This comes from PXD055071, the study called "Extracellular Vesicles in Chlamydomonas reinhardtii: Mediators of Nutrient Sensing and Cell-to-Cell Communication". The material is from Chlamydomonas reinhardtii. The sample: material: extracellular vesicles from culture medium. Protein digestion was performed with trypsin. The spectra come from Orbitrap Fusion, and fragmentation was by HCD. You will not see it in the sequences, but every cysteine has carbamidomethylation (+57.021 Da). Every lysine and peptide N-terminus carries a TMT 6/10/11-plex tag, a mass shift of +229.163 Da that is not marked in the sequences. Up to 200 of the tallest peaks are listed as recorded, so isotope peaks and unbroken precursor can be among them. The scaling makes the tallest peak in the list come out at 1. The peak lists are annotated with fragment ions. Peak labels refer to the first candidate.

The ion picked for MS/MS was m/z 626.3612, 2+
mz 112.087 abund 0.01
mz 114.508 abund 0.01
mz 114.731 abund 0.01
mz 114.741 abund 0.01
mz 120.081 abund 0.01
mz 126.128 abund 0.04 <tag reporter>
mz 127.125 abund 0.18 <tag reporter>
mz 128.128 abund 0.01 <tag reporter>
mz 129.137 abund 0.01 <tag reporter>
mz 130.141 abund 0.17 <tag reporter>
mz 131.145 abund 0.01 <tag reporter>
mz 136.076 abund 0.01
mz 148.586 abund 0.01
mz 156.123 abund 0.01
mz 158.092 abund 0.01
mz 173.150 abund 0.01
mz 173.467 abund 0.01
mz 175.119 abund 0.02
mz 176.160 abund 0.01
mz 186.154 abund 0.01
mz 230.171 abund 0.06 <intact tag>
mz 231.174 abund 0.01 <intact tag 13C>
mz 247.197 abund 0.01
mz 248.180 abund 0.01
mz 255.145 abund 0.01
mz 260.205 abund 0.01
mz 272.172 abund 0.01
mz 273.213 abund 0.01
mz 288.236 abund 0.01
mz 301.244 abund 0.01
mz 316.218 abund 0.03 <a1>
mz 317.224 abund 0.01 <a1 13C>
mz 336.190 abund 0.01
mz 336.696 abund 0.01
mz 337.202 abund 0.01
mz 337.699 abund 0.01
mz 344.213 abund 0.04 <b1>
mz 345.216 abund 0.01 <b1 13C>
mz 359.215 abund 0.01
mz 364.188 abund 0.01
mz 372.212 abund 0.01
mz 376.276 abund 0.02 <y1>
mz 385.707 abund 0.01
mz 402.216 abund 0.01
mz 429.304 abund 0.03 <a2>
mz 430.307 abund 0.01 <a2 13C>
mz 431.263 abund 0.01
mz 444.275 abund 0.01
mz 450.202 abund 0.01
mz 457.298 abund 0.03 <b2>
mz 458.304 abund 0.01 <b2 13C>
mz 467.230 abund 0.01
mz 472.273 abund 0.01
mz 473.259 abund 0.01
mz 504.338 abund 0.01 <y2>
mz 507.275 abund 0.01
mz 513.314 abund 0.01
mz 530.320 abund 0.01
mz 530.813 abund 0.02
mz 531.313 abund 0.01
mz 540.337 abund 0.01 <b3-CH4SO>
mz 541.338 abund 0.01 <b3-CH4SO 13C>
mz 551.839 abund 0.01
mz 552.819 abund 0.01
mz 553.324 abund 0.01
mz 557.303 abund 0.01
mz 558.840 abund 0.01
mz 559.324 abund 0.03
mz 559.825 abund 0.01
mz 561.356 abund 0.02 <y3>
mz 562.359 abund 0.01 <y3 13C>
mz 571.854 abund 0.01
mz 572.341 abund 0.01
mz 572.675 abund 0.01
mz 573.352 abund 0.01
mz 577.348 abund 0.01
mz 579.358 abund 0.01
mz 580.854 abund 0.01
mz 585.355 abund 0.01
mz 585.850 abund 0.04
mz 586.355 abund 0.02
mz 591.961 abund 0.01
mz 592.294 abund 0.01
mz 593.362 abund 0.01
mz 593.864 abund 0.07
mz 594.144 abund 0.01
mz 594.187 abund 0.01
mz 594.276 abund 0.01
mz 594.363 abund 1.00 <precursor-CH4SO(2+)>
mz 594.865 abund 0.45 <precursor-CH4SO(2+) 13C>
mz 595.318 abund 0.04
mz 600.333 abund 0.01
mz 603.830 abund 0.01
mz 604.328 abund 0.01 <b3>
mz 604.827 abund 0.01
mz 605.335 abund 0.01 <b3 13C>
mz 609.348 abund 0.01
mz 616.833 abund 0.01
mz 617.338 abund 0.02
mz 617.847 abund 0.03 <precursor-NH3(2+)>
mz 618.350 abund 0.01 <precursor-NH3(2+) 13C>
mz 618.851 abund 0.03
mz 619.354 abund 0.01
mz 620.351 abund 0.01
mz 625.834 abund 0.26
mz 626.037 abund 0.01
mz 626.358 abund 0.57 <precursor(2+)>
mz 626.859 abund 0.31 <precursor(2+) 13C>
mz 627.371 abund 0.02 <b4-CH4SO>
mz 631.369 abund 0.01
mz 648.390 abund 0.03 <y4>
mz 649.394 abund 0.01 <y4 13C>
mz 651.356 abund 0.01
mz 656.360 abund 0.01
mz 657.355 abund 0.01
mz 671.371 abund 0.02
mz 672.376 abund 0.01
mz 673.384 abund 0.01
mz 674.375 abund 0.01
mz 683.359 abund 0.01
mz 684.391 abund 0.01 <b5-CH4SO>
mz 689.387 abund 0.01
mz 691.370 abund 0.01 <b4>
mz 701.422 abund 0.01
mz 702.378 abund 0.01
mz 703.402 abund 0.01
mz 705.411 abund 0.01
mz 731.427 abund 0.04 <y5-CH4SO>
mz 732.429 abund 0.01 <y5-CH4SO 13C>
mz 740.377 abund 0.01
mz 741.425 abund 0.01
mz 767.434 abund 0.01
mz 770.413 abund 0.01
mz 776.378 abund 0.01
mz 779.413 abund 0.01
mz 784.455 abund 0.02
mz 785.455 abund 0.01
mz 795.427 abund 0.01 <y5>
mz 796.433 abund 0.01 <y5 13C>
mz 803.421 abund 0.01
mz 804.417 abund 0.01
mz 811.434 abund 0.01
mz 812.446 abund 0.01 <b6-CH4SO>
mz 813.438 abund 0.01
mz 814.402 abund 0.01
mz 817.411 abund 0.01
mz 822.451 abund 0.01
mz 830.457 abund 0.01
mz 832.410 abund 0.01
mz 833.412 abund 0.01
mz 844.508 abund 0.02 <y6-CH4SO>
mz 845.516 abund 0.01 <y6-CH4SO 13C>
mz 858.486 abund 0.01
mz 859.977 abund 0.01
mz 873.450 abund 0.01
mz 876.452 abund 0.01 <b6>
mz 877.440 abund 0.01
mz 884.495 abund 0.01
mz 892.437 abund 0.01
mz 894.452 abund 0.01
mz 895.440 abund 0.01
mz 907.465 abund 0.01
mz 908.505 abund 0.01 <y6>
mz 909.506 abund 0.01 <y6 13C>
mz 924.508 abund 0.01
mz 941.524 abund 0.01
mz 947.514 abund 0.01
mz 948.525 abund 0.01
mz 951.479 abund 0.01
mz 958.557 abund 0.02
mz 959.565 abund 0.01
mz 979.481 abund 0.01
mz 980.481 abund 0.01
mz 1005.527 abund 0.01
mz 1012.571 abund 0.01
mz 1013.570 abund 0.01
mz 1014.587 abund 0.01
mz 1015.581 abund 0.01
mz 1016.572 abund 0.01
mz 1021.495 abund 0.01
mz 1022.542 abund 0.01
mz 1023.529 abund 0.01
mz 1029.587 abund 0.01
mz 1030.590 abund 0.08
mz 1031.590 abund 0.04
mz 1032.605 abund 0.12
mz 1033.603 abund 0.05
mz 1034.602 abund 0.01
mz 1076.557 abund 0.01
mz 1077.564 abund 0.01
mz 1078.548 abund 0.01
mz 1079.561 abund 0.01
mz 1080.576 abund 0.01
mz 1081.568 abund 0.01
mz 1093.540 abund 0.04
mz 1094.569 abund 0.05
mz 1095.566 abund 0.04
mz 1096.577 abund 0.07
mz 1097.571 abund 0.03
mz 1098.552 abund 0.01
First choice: NLM(+15.99)SGQK (probable)
Modified residues: oxidation on M3
Chemical formula: C47[13C]8H96N12[15N]2O16S
Theoretical neutral mass: 1250.7059 Da
Precursor error: +1.6 ppm
Matched intensity: 65%
Bonds covered: 6 of 6
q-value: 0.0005
Precursor neutral mass: 1250.708 Da